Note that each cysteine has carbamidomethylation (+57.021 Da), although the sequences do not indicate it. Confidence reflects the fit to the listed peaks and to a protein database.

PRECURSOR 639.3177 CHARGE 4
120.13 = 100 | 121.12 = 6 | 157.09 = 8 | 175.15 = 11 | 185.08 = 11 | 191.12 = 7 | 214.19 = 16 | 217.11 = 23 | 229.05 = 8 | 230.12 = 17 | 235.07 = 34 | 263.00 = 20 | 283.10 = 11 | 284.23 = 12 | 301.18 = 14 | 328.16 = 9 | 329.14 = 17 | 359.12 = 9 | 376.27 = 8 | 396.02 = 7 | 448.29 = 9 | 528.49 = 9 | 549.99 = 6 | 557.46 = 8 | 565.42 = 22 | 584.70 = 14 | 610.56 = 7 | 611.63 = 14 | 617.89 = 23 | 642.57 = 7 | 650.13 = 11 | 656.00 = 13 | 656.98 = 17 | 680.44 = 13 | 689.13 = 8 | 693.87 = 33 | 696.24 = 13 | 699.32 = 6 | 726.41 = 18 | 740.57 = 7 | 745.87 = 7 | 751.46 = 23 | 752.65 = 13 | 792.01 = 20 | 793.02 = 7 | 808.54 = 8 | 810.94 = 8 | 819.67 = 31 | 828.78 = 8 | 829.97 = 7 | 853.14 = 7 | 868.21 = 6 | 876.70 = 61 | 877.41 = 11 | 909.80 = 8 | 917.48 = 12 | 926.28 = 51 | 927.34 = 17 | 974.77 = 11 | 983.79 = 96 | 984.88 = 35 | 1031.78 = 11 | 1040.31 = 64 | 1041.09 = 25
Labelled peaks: 120.13 -> F immonium, 157.09 -> y_1-H2O+, 175.15 -> y_1+, 235.07 -> a_2+, 263.00 -> b_2+, 359.12 -> b_4-H2O+, 376.27 -> y_6++, 448.29 -> a_5+, 565.42 -> y_4+, 617.89 -> y_15+++, 680.44 -> y_5+, 693.87 -> y_17+++, 726.41 -> y_12++, 745.87 -> y_19+++, 751.46 -> y_6+, 819.67 -> y_13++, 853.14 -> b_15++, 876.70 -> y_14++, 917.48 -> b_9+, 926.28 -> y_15++, 974.77 -> y_16-H2O++, 983.79 -> y_16++, 1040.31 -> y_17++
Best hit: FDGGVLDVNWRPFSNVADFKDR, near certain
Calculated mass: 2553.2401 Da | Order taken from the database: F1-D2, G4-V5, R11-N15, F19-D21

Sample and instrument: organism=Methylorubrum extorquens PA1. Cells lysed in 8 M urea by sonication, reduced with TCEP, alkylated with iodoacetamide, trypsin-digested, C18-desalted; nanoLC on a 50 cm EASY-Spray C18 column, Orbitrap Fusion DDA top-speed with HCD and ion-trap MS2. Conditions of this sample: strain: PA1; material: bacterial cells. enzyme=trypsin. The mass spectrometer used was Orbitrap Fusion, with HCD as the fragmentation method. MS2 resolution: low (0.5 m/z tolerance).